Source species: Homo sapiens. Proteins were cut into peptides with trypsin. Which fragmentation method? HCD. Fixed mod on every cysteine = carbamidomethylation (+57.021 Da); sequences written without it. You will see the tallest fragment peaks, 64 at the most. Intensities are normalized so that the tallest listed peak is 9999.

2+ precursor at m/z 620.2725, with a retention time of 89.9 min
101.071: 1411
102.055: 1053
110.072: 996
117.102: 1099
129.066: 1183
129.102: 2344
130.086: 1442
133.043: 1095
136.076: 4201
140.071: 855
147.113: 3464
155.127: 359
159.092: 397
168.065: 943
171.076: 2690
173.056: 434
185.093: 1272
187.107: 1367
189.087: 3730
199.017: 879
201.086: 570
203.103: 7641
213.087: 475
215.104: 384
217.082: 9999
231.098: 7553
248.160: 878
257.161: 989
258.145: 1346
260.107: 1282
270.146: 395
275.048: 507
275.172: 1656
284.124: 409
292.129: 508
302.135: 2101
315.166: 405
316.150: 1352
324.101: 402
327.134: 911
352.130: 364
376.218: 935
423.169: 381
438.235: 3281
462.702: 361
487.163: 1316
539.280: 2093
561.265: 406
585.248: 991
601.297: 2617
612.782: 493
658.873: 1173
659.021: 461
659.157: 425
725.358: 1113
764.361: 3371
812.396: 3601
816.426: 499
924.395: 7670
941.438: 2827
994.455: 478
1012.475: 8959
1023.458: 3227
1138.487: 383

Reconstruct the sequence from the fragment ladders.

Neutral mass 1238.530 Da (precursor m/z 620.2725, 2+).

y ions: C-terminus first, starting mass water plus a proton (19.018):
y1 147.113: +128.095 = K
y2 275.172: +128.059 = Q
y3 438.235: +163.063 = Y
y4 601.297: +163.062 = Y
y5 764.361: +163.064 = Y
y6 924.395: +160.034 = C(+57.02)
y7 1023.458: +99.063 = V
y8 1138.487: +115.029 = D
Last y ion to MH+: 101.05 = T

b ions read from the N-terminal end; the starting point is a proton (1.007):
b2 217.082: +216.075 = maybe D + T, or E + S; order not shown
b3 316.150: +99.068 = V

The match is TDVCYYYQK (calculated mass 1238.528 Da).

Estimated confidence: almost certain, 99%
Identified fragments:
m/z 147.113: y1
m/z 275.172: y2
m/z 438.235: y3
m/z 601.297: y4
m/z 764.361: y5
m/z 924.395: y6
m/z 462.702: y6 2+
m/z 1023.458: y7
m/z 1138.487: y8
m/z 217.082: b2
m/z 316.150: b3
m/z 129.102: y1-H2O
m/z 130.086: y1-NH3
m/z 257.161: y2-H2O
m/z 258.145: y2-NH3
m/z 189.087: a2
m/z 187.107: DV-CO internal
m/z 215.104: DV internal
m/z 260.107: VC internal
m/z 292.129: YQ internal
m/z 324.101: CY internal
m/z 327.134: YY internal
m/z 423.169: VCY internal
m/z 487.163: CYY internal
m/z 101.071: immonium Q
m/z 133.043: immonium C(cam)
m/z 136.076: immonium Y